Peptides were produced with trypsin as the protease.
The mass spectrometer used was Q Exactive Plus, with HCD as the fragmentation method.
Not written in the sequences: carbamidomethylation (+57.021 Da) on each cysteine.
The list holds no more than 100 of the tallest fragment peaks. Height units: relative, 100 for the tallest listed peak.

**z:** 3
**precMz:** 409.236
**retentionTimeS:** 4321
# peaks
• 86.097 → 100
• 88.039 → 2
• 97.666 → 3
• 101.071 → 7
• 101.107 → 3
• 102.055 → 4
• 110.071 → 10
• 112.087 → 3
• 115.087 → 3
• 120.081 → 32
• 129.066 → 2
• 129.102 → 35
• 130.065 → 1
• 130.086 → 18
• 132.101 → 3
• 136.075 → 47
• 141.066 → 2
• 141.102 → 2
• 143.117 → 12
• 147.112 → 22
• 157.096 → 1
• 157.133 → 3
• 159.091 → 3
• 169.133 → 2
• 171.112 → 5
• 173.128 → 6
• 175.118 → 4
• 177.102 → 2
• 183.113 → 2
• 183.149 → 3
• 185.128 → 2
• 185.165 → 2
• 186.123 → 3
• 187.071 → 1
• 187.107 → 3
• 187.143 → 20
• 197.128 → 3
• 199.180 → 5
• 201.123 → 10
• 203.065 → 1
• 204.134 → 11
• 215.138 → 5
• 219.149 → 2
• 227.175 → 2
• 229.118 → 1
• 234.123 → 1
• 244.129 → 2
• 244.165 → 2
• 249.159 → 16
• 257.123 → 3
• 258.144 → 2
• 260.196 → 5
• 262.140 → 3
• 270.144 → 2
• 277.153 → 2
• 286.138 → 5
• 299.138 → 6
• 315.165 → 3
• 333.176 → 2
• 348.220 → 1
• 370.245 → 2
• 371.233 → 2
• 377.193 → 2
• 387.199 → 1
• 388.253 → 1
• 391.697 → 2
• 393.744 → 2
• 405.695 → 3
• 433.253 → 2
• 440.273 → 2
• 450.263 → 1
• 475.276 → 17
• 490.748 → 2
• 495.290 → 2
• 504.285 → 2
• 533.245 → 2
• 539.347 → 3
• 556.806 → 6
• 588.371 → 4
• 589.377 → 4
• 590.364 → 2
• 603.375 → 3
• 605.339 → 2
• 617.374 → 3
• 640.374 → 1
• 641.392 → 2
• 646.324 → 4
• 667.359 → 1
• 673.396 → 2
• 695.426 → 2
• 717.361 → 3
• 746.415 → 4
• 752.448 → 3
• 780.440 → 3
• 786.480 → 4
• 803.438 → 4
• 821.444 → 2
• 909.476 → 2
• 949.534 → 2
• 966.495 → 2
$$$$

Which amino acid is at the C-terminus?
Residue: lysine (K).

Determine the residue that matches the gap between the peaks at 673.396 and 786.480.
Gap 113.084: leucine or isoleucine (L/I), residue mass 113.084.

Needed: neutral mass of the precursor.
1224.686 Da, i.e. (m/z − 1.00728) × 3.

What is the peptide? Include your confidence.
#1 LYYLRALQ[Deamidated]GK [very high]

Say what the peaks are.
| m/z | ion |
|---|---|
| 86.10 | Imm-L/I |
| 101.11 | Imm-K |
| 112.09 | Imm-R-NH3 |
| 129.10 | y1-H2O |
| 130.09 | y1-NH3 |
| 136.08 | Imm-Y |
| 147.11 | y1 |
| 157.13 | internal-AL-CO |
| 185.13 | internal-AL |
| 186.12 | y2-H2O |
| 187.07 | internal-Q[Deamidated]G |
| 187.11 | y2-NH3 |
| 204.13 | y2 |
| 249.16 | a2 |
| 277.15 | b2 |
| 315.17 | y3-H2O |
| 333.18 | y3 |
| 393.74 | y7^2 |
| 433.25 | internal-YLR |
| 475.28 | y8^2 |
| 556.81 | y9^2 |
| 673.40 | y6 |
| 752.45 | a6 |
| 780.44 | b6 |
| 786.48 | y7 |